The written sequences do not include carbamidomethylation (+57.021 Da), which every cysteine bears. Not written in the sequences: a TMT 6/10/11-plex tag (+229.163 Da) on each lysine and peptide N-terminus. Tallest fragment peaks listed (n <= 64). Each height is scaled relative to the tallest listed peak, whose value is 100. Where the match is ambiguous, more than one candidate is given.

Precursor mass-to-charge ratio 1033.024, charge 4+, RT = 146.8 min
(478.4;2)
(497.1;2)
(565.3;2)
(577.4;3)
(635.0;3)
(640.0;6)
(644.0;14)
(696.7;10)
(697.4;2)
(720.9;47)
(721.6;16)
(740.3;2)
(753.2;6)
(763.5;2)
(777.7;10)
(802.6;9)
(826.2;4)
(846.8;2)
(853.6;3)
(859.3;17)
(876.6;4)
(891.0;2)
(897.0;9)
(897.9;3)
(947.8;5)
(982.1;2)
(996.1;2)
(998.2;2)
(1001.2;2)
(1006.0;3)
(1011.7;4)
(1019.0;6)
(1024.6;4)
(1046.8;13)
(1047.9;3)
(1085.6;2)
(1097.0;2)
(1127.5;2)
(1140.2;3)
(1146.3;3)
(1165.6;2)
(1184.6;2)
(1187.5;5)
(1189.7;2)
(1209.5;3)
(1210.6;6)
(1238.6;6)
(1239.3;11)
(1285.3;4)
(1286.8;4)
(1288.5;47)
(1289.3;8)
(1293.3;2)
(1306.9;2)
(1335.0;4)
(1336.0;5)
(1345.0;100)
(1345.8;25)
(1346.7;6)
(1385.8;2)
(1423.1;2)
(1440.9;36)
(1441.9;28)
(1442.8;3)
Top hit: SHPSAPWTGQIIVTEEEPTEGVIPGPPTDLSVTEATR selected as M+1
Assignment confidence: strong
Theoretical neutral mass: 4127.0902 Da
Matched intensity: 66%
Backbone bonds with an ion: 12 of 36
Residues whose order the peaks leave open: S1-Q10, I12-V13, T14-E17, P18-G21, P24-G25, P27-D29, S31-V32, T33-R37
What each peak is:
577.4 → y5
640.0 → b10 2+
644.0 → y12 2+
696.7 → b11 2+
720.9 → y14 2+
763.5 → y7
777.7 → y15 2+
802.6 → b13 2+
859.3 → y8-NH3
876.6 → y8
1019.0 → y20 2+
1046.8 → b17 2+
1189.7 → y11
1238.6 → b21 2+
1286.8 → y12
1288.5 → b22 2+
1345.0 → b23 2+
1440.9 → y14
1441.9 → y14 isotope

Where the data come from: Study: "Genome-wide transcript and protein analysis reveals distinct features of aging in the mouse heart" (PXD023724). The material is from Mus musculus. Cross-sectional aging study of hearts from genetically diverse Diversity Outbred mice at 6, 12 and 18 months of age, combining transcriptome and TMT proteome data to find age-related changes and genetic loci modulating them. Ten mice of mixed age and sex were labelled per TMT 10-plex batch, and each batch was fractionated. Experimental condition: strain: Diversity Outbred; material: heart; mixed in run: 10 mice of ages 6, 12 and 18 months, both sexes. Peptides were produced with trypsin as the protease. Tandem mass spectra were obtained on Orbitrap Fusion by means of CID fragmentation. Fragment tolerance: 0.5 m/z.